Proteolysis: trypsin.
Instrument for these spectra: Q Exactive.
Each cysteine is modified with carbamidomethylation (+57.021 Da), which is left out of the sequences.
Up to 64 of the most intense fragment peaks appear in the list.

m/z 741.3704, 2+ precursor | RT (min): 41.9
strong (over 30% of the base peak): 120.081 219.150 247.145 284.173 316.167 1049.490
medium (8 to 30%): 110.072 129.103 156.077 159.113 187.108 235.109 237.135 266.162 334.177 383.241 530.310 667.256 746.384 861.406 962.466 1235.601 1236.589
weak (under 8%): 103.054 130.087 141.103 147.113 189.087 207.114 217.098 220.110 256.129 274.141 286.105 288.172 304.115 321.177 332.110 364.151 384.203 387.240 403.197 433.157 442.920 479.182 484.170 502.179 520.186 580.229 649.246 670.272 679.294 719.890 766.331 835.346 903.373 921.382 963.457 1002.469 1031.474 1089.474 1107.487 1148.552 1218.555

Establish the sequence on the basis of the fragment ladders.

The precursor sits at m/z 741.3704 with charge 2+, so the neutral mass is 1480.726 Da.

From a start of water plus a proton (19.018), the y ions read from the C-terminal end:
y1 147.113: +128.095 = K
y2 284.173: +137.060 = H
y3 383.241: +99.068 = V
y4 530.310: +147.069 = F
y6 746.384: +216.074 = maybe D + T, or E + S; order not shown
y7 861.406: +115.022 = D
y8 962.466: +101.060 = T
y9 1049.490: +87.024 = S
y10 1148.552: +99.062 = V
y11 1235.601: +87.049 = S
From the final y ion to the full peptide (MH+): 246.13 = maybe F + V; order not shown

b series (read from the N-terminus; start 1.007, a proton):
b2 247.145: +246.138 = maybe F + V; order not shown
b3 334.177: +87.032 = S

Combined: {246.138}SVSTD{216.074}FVHK. These steps give only the mass of each gap.

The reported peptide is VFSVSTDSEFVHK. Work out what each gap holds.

- VF: calculated 246.137, observed 246.138
- SE: calculated 216.075, observed 216.074
Calculated mass 1480.720 Da; observed 1480.726 Da.

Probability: 99%
Peaks accounted for: 120.081 = immonium F, 219.150 = a2, 284.173 = y2, 316.167 = b3-H2O, 247.145 = b2, 1049.490 = y9, 110.072 = immonium H, 266.162 = y2-H2O, 159.113 = int SV-CO, 334.177 = b3, 746.384 = y6, 1235.601 = y11, 187.108 = int SV, 383.241 = y3, 235.109 = int FS, 861.406 = y7, 962.466 = y8, 237.135 = int VH, 129.103 = y1-H2O, 530.310 = y4, 364.151 = int SEF, 147.113 = y1, 207.114 = int FS-CO, 1148.552 = y10, 130.087 = y1-NH3, 217.098 = int FS-H2O, 256.129 = int SVS-H2O, 1031.474 = y9-H2O, 286.105 = int STD-H2O, 304.115 = int STD, 384.203 = int FVH, 189.087 = int ST, 1218.555 = y11-NH3, 433.157 = int TDSE, 332.110 = int DSE, 274.141 = int SVS, 479.182 = int DSEF